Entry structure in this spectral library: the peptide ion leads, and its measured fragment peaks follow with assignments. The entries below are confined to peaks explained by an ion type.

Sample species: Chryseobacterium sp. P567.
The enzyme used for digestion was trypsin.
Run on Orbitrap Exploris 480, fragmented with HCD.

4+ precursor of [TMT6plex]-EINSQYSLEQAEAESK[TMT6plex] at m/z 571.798
136.076 52 imm. Y
230.170 49 intact tag
359.214 8 b1+
376.275 100 y1+
463.308 42 y2+
472.298 16 b2+
586.335 24 b3+
592.350 22 y3+
663.386 22 y4+
673.371 8 b4+
801.425 21 b5+
863.464 10 y6+
Confidence in the match: very strong, 99%

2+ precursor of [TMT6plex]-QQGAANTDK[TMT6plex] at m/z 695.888
230.170 100 intact tag
330.234 23 a1+
358.228 58 b1+
376.276 98 y1+
458.292 9 a2+
486.287 35 b2+
491.302 14 y2+
508.274 3 y8-H2O++
543.308 16 b3+
586.349 12 a4+
592.350 15 y3+
614.345 26 b4+
657.384 4 a5+
685.382 22 b5+
686.883 14 p-H2O++
687.375 52 p-NH3++
689.367 4 y4-NH3+
706.393 20 y4+
777.429 24 y5+
799.424 17 b6+
848.466 12 y6+
872.479 3 a7+
900.472 8 b7+
905.487 40 y7+
997.493 2 b8-H2O+
998.472 10 b8-NH3+
1015.500 65 b8+
1033.537 40 y8+
Confidence in the match: very strong, 99%

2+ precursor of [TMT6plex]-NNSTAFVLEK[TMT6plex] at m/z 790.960
120.080 5 imm. F
230.170 100 intact tag
316.218 8 a1+
344.213 26 b1+
376.276 63 y1+
430.260 6 a2+
458.256 16 b2+
505.318 25 y2+
517.290 7 a3+
545.287 14 b3+
618.340 8 a4+
618.402 29 y3+
646.335 17 b4+
689.378 6 a5+
717.373 29 b5+
717.470 15 y4+
836.444 7 a6+
864.440 30 b6+
864.540 16 y5+
865.443 31 b6+ iso1
865.542 16 y5+ iso1
963.508 25 b7+
964.511 27 b7+ iso1
1036.624 8 y7+
1076.597 10 b8+
1123.654 6 y8+
1205.635 9 b9+
1237.705 4 y9+
Confidence in the match: strong, 90%

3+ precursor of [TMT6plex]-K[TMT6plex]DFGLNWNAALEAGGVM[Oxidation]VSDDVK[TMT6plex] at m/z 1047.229
159.092 11 imm. W
230.170 29 intact tag
351.732 11 b2++
376.275 48 y1+
453.775 6 b4++
475.344 48 y2+
567.339 46 b6++
590.372 27 y3+
660.381 25 b7++
702.457 13 b2+
705.399 18 y4+
717.400 73 b8++
744.408 8 b9-NH3++
752.919 100 b9++
779.928 15 b10-NH3++
788.438 95 b10++
792.432 42 y5+
836.469 8 b11-NH3++
844.977 34 b11++
891.503 32 y6+
906.544 7 b4+
909.499 23 b12++
909.997 33 b12++ iso1
973.537 10 b14++
974.035 15 b14++ iso1
974.534 24 y7-CH4SO+
1002.031 14 b15++
1019.629 12 b5+
1038.534 14 y7+
1133.667 27 b6+
1187.645 29 y10-CH4SO+
1251.645 13 y10+
1258.677 17 y11-CH4SO+
1319.738 9 b7+
1322.686 8 y11+
1451.730 10 y12+
1500.809 7 y13-CH4SO+
Confidence in the match: very strong, 99%

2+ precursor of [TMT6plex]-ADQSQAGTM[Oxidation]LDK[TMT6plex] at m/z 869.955
230.170 13 intact tag
273.213 2 a1+
301.208 3 b1+
376.275 23 y1+
416.235 10 b2+
491.304 5 y2+
516.301 2 a3+
544.292 4 b3+
603.328 2 a4+
631.327 3 b4+
731.386 4 a5+
759.381 7 b5+
830.420 6 b6+
837.955 100 p-CH4SO++
845.492 5 y6-CH4SO+
887.438 3 b7+
916.533 4 y7-CH4SO+
1131.613 3 y9-CH4SO+
1259.677 5 y10-CH4SO+
1299.637 10 b11-CH4SO+
Confidence in the match: very strong, 99%

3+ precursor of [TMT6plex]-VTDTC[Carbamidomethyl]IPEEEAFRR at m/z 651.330
112.087 13 imm. R-NH3
133.043 69 imm. C(cam)
175.119 69 y1+
199.108 12 int. PE-CO
227.103 16 int. PE
230.170 48 intact tag
262.086 8 int. TC[Carbamidomethyl]
275.167 21 y4++
301.243 12 a1+
329.238 22 b1+
339.688 16 y5++
356.146 10 int. PEE
404.209 28 y6++
430.286 11 b2+
485.188 6 int. PEEE
508.743 15 y8-NH3++
517.256 58 y8++
532.300 7 y4-NH3+
545.313 80 b3+
549.325 11 y4+
628.351 19 b4-H2O+
645.660 7 p-NH3+++
646.361 65 b4+
661.345 7 y5-NH3+
678.368 8 y5+
704.338 50 y11++
778.396 32 a5+
788.378 8 b5-H2O+
790.384 16 y6-NH3+
806.390 100 b5+
812.374 12 y13++
812.874 16 y13++ iso1
889.428 12 b13++
891.483 15 a6+
919.481 26 b6+
936.449 7 y7+
1016.478 53 y8-NH3+
1033.505 53 y8+
Confidence in the match: very strong, 99%